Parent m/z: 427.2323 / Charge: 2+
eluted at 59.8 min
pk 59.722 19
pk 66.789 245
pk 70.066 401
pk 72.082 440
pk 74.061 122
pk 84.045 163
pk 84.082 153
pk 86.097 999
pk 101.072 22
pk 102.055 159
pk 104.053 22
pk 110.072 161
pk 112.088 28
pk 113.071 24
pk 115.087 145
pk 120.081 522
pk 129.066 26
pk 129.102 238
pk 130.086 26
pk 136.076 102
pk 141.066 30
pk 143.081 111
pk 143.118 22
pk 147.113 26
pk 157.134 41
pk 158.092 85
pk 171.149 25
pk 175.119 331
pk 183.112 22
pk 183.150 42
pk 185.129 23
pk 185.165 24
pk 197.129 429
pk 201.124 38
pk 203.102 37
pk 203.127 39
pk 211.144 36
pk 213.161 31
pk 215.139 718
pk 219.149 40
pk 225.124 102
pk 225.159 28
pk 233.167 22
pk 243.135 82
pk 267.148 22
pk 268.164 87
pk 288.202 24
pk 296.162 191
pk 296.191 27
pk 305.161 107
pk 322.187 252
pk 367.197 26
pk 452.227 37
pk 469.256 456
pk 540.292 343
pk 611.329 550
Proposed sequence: ELAAFFR
How sure: very strong, 99%
PTMs: none; Error: +0.8 ppm; Share of listed intensity explained: 64%; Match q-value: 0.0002; Source protein: Uncharacterized protein (MXAN_2602, Q1D952); Residues: 169-175; Organism: Myxococcus xanthus; Observed mass: 852.450 Da
Peak labels: 86.097 -> imm L/I | 215.139 -> a2 | 611.329 -> y5 | 120.081 -> imm F | 469.256 -> y3 | 540.292 -> y4 | 175.119 -> y1 | 322.187 -> y2 | 296.162 -> b3-H2O | 84.045 -> imm E-H2O | 102.055 -> a1 | 115.087 -> int. AA-CO | 143.081 -> int. AA | 305.161 -> y2-NH3 | 225.124 -> b2-H2O | 158.092 -> y1-NH3 | 243.135 -> b2 | 157.134 -> int. LA-CO | 452.227 -> y3-NH3 | 112.088 -> imm R-NH3 | 367.197 -> b4-H2O | 185.129 -> int. LA

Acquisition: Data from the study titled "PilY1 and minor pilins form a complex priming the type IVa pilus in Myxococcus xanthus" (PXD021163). In terms of species, the sample is from Myxococcus xanthus DK 1622. Sample details: strain: DK1622 derivative. Protease used: trypsin. These spectra were measured on Q Exactive.